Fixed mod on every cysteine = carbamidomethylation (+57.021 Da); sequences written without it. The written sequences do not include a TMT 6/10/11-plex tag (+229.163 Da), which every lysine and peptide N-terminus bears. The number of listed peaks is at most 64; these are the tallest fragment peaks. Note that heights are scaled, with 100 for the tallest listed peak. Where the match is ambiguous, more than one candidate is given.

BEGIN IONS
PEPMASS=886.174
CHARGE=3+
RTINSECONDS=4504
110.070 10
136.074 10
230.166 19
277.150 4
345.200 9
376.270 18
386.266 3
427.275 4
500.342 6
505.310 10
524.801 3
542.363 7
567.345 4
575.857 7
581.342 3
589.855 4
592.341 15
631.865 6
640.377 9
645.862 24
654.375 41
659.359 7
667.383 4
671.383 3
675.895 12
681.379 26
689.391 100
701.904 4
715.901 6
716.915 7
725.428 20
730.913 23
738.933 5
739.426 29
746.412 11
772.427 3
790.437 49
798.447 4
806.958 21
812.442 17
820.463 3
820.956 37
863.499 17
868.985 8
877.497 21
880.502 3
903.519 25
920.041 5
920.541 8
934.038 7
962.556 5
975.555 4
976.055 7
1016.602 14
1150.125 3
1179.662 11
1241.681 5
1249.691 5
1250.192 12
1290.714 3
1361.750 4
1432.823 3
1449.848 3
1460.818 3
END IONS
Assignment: RREPLPSLEAVYLITPSEK, near certain
Modified residues: only the fixed ones
Intensity explained: 72%
Bonds covered: 12 of 18
Protein: Syntaxin-binding protein 1 (Stxbp1, O08599)
Precursor neutral mass: 2655.500 Da
Order not fixed by the main ion series: E3-L8, A10-V11
Annotation: y4 at 689.391 | y5 at 790.437 | b9^2 at 654.375 | b12^2 at 820.956 | b11^2 at 739.426 | b10-17^2 at 681.379 | y6 at 903.519 | b9-17^2 at 645.862 | b11-17^2 at 730.913 | b13^2 at 877.497 | intact tag at 230.166 | y1 at 376.270 | b12-17^2 at 812.442 | y3 at 592.341 | y7 at 1016.602 | y8 at 1179.662 | Y immonium at 136.074 | y2 at 505.310 | y4^2 at 345.200 | b13-17^2 at 868.985 | b14^2 at 934.038 | b2 at 542.363 | b15-17^2 at 976.055 | int YL at 277.150 | b8^2 at 589.855 | b10-17 at 1361.750 | b15-18^2 at 975.555 | b11-17 at 1460.818 | y5-18 at 772.427 | precursor-17^3 at 880.502 | b7-17^2 at 524.801 | b9-17 at 1290.714 | b1 at 386.266 | y4-18 at 671.383 | b8-17^2 at 581.342

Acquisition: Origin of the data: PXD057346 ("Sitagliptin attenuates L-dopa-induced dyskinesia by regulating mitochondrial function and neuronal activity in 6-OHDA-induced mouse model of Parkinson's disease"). The sample analysed here came from Mus musculus. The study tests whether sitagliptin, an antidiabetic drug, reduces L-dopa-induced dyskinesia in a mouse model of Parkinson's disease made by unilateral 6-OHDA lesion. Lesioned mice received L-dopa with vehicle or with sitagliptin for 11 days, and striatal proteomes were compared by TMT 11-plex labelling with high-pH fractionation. Conditions of this sample: run type: fraction series; material: striatum; mixed conditions: vehicle + L-dopa and sitagliptin + L-dopa; fraction: fraction 11. Digestion was done with trypsin. Spectra from Orbitrap Exploris 240, fragmentation method HCD.